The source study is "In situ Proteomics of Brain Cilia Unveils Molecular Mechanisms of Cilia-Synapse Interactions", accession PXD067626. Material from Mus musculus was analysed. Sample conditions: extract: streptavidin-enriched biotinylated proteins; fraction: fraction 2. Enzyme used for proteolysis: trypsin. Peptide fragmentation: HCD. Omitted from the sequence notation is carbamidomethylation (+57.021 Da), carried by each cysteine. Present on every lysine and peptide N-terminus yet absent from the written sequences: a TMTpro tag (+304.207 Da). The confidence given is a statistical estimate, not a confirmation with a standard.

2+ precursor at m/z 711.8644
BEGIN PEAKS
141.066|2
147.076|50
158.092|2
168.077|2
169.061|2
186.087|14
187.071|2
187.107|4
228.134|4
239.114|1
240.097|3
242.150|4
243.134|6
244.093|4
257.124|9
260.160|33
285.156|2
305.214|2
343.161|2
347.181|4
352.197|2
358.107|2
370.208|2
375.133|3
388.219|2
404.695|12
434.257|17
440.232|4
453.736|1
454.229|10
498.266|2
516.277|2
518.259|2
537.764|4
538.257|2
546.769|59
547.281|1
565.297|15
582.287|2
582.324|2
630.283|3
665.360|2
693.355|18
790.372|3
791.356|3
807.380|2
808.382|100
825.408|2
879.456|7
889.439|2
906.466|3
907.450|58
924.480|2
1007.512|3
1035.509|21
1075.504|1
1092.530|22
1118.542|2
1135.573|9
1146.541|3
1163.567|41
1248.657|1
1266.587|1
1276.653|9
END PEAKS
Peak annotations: y1+ 147.076; int QG-CO 158.092; int QG 186.087; int VQ 228.134; y2-H2O+ 242.150; y2-NH3+ 243.134; int QD 244.093; int QGA 257.124; y2+ 260.160; int VQG 285.156; whole tag 305.214; int QDV 343.161; y4-H2O+ 370.208; int MQD 375.133; y4+ 388.219; b1+ 434.257; y5+ 516.277; b2-H2O+ 547.281; b2+ 565.297; a3+ 665.360; b3+ 693.355; b4-H2O+ 790.372; b4-NH3+ 791.356; b4+ 808.382; a5+ 879.456; b5-H2O+ 889.439; b5+ 907.450; a6+ 1007.512; b6+ 1035.509; b7-NH3+ 1075.504; b7+ 1092.530; a8+ 1135.573; b8-NH3+ 1146.541; b8+ 1163.567; a9+ 1248.657; b9+ 1276.653
Putative peptide: EMQDVQGALQ [0.99]
Monoisotopic mass: 1421.7145 Da | Precursor error: -0.2 ppm | Backbone bonds with an ion: 9 of 9 | Protein match: UDP-N-acetylglucosamine--peptide N-acetylglucosaminyltransferase 110 kDa subunit (Ogt, Q8CGY8) | Organism: Mus musculus | Cleavage: one end was not made by the enzyme